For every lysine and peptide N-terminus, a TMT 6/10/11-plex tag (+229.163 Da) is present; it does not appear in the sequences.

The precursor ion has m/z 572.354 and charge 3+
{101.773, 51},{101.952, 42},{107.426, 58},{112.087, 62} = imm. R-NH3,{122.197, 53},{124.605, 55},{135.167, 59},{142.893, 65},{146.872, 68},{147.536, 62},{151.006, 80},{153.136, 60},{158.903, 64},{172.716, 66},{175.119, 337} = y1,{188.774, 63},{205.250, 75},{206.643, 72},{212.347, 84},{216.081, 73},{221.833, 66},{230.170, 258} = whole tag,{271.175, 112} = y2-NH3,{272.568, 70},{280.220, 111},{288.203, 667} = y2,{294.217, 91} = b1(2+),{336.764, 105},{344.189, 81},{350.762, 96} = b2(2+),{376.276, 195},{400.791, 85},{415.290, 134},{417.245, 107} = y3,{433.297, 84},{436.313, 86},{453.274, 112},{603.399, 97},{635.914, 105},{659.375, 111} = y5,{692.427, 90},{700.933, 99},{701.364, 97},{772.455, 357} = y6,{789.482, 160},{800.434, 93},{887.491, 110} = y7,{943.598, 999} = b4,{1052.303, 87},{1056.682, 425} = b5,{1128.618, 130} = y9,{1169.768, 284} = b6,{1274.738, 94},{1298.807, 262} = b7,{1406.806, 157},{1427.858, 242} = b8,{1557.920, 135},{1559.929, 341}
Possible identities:
1. KLQDLIEEIR | confident
Theoretical neutral mass: 1714.0395 Da
Share of listed intensity explained: 55%
Cleavages seen: 9 of 9
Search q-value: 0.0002
Source protein: AP-1 complex subunit gamma (AP1G2, A0A8C0Q3E4)
Protein positions: 7-16
Protein's organism: Canis lupus
Measured neutral mass: 1714.040 Da

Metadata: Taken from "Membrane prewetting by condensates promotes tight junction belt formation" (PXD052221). Organism of origin: Canis lupus familiaris. The sample: strain: MDCK-II. enzyme=trypsin. The data come from Orbitrap Fusion Lumos.